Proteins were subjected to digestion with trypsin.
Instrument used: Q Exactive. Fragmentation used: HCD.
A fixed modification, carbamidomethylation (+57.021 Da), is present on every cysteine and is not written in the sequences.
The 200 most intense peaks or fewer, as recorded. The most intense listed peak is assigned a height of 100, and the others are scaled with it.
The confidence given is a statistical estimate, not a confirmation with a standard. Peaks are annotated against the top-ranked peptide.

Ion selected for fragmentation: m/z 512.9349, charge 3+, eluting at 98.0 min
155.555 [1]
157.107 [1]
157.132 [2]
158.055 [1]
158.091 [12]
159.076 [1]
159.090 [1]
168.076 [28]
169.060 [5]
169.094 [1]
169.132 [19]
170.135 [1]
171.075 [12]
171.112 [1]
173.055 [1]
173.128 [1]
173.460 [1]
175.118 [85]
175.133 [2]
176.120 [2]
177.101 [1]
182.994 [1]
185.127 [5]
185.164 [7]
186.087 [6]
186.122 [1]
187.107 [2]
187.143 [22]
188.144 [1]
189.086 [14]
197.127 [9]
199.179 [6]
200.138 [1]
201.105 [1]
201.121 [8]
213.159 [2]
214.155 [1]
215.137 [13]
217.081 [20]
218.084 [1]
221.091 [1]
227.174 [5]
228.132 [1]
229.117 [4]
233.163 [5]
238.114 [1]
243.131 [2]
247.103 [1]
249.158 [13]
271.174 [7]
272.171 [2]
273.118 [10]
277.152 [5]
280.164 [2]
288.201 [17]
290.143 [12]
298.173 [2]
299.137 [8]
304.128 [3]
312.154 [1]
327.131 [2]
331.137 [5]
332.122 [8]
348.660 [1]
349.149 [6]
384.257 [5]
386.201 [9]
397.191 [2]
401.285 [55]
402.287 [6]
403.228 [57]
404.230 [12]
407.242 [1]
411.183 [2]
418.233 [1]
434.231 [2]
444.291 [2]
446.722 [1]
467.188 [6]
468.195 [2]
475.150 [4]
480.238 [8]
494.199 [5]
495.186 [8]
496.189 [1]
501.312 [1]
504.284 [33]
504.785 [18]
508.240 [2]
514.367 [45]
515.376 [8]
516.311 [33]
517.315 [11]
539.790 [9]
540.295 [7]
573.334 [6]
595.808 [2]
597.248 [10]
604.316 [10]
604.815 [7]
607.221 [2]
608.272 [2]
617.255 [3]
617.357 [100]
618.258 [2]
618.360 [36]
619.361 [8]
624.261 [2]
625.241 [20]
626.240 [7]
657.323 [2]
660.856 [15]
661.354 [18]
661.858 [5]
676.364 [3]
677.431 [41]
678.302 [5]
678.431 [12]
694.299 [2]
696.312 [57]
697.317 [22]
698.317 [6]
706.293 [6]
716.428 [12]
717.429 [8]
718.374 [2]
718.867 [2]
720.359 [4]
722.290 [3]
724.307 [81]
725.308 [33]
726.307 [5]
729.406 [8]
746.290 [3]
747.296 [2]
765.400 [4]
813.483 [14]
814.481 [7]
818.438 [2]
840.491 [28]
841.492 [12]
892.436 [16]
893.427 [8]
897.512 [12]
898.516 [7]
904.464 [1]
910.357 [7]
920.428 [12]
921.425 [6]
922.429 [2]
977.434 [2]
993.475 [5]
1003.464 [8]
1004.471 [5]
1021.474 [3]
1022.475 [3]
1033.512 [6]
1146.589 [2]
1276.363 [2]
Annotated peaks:
  157.107 y1-H2O
  158.091 y1-NH3
  169.094 internal SV-H2O
  169.132 internal VP-CO
  170.135 internal VP-CO+i
  173.128 internal VT-CO
  175.118 y1
  176.120 y1+i
  187.107 internal SV
  187.143 internal TI-CO
  188.144 internal TI-CO+i
  189.086 a2
  197.127 internal VP
  199.179 internal II-CO
  201.121 internal VT
  215.137 internal TI
  217.081 b2
  218.084 b2+i
  227.174 internal II
  229.117 internal DL
  273.118 y2-NH3
  280.164 internal PVT-H2O
  290.143 y2
  298.173 internal PVT
  312.154 b3-H2O
  386.201 y3-NH3
  403.228 y3
  404.230 y3+i
  407.242 y7²⁺
  516.311 y4
  517.315 y4+i
  595.808 y11-NH3²⁺
  597.248 a6
  604.316 y11²⁺
  604.815 y11²⁺+i
  617.357 y5
  618.360 y5+i
  619.361 y5+2i
  625.241 b6
  626.240 b6+i
  660.856 y12²⁺
  661.354 y12²⁺+i
  661.858 y12²⁺+2i
  696.312 a7
  697.317 a7+i
  698.317 a7+2i
  706.293 b7-H2O
  716.428 y6
  717.429 y6+i
  718.374 y13²⁺
  724.307 b7
  725.308 b7+i
  726.307 b7+2i
  813.483 y7
  814.481 y7+i
  892.436 a9
  920.428 b9
  921.425 b9+i
  922.429 b9+2i
  993.475 a10
  1003.464 b10-H2O
  1004.471 b10-H2O+i
  1021.474 b10
  1022.475 b10+i
Suggested sequence: TDLEGSVPVTIIDR with a sodium ion in place of a proton (+21.982 Da) (unlocalised)
Assignment confidence: fairly confident, 90%
Other possibilities: none
Measured neutral mass: 1535.783 Da